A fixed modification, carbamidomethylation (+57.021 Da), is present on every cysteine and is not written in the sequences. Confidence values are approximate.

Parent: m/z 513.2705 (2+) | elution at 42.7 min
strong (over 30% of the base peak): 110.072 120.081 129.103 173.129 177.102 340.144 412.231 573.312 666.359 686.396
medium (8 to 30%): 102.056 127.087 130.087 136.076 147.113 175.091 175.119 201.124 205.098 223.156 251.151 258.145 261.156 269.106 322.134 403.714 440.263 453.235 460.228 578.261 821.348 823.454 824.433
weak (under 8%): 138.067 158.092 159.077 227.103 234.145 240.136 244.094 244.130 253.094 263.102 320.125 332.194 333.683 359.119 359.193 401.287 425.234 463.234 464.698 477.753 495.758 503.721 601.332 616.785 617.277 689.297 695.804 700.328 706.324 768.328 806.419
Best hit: AMHILNNGR, 99%
Formula: C42H72N16O12S
Calculated mass: 1024.5236 Da
Precursor error: +2.7 ppm
Matched intensity: 47%
Bond coverage: 6 of 8
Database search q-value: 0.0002
Organism: Homo sapiens
Precursor neutral mass: 1024.526 Da
Stretches of unproven order: N6-G8
Fragment assignments:
- Imm-H, 110.07
- y1-NH3, 158.09
- a2, 175.09
- y1, 175.12
- int(HI-CO), 223.16
- int(HI), 251.15
- int(MH), 269.11
- b3-H2O, 322.13
- b3, 340.14
- y7-NH3²⁺, 403.71
- y7²⁺, 412.23
- y4, 460.23
- y8²⁺, 477.75
- y5, 573.31
- y6, 686.40
- y7, 823.45

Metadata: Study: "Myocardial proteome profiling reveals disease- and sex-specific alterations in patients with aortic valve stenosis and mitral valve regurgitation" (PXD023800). Material from Homo sapiens was analysed. Sample conditions: run type: pooled QC; method: Q Exactive HF-X, label-free data-dependent acquisition, unfractionated. Proteins were digested with trypsin. These are HCD spectra.